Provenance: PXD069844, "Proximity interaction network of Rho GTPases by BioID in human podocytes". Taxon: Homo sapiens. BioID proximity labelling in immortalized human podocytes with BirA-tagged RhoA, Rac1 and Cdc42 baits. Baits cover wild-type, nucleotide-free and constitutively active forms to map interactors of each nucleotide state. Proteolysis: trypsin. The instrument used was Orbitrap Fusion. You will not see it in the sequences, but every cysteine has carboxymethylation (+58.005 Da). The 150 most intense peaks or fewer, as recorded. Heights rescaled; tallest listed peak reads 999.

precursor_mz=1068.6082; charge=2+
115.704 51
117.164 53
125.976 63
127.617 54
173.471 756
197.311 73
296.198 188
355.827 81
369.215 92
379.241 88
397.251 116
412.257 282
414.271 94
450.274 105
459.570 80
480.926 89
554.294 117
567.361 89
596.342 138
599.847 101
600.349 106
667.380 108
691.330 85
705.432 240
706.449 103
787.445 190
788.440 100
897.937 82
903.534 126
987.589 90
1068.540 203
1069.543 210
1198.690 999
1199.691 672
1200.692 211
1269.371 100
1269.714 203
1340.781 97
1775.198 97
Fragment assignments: y4+ 412.257, y7+ 705.432, y9+ 903.534, y12+ 1198.690, y12++ 599.847, y13+ 1269.714, b4+ 369.215, b5-H2O+ 450.274, int. PVV 296.198, int. PVVTQA 596.342, y12++ isotope 600.349, y12+ isotope 1199.691, y12+ 2nd isotope 1200.692
Best hit: TVAPVVTQAAPPTPTPPVPPAK
Posterior probability: 0.90
Mass error: +1.3 ppm
Intensity explained: 51%
From protein: Ras-associated and pleckstrin homology domains-containing protein 1 (RAPH1, Q70E73)
Residues: 793-814
Taxon: Homo sapiens